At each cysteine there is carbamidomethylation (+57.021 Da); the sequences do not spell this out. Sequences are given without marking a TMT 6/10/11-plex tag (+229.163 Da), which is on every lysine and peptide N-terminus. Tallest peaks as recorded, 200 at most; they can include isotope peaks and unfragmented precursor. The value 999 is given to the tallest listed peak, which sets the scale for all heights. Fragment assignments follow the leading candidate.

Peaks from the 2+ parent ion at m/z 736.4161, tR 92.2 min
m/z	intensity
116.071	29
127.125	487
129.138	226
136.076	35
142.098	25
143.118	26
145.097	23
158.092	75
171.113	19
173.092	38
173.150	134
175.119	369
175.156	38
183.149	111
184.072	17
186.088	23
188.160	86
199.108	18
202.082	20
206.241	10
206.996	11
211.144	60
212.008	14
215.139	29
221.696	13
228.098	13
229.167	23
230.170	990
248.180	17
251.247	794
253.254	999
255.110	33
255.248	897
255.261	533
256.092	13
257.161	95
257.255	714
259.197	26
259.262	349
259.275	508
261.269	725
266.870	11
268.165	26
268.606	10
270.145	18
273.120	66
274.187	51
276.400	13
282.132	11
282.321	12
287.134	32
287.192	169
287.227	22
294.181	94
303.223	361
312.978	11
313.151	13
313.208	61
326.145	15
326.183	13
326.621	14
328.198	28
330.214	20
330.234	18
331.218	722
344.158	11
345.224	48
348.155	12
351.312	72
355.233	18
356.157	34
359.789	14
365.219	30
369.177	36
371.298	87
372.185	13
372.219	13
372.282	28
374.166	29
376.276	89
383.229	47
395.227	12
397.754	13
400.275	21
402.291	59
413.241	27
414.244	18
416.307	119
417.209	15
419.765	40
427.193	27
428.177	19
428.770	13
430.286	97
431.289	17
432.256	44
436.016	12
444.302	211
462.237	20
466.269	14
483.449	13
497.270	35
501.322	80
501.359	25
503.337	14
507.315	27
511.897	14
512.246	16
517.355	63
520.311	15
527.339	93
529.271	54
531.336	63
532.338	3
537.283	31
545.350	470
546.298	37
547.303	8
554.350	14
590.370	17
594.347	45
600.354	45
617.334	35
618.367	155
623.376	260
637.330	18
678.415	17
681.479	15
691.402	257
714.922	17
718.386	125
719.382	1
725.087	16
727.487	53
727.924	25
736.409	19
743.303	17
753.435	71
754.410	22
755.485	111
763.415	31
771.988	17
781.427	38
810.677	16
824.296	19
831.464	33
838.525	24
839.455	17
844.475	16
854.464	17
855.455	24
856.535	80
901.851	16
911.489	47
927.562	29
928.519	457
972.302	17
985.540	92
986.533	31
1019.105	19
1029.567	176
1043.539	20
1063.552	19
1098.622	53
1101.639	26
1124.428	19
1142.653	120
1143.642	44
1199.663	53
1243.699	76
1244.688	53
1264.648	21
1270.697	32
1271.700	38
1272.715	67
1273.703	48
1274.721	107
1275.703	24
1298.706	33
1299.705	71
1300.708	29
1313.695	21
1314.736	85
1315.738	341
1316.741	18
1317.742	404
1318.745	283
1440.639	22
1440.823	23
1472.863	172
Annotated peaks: 376.276 y1; 507.315 y2; 594.347 y3; 691.402 y4; 854.464 y5; 331.218 b1; 430.286 b2; 531.336 b3; 618.367 b4; 781.427 b5; 600.354 b4-18; 763.415 b5-18; 303.223 a1; 402.291 a2; 503.337 a3; 590.370 a4; 753.435 a5; 136.076 immonium Y; 230.170 whole tag; 127.125 tag reporter; 129.138 tag reporter; 431.289 b2 iso1; 532.338 b3 iso1
ID: TVTSYPSMK
Estimated probability: 90%
Molecular formula: C60[13C]8H112N12[15N]2O19S
Mass error: +1.3 ppm
Matched intensity: 22%
Cleavages seen: 8 of 8
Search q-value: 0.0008
Protein's organism: Mytilus galloprovincialis
Order not shown by the fragments: none

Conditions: Sample species: Mytilus galloprovincialis. Sample conditions: material: oocytes; multiplexed conditions: seawater control, DMSO 1.5 M, ethylene glycol 1.5 M, each cryoprotectant with flash freezing or monitored slow freezing; fraction: 6. Protease used: trypsin. Note that the instrument was LTQ Orbitrap Elite.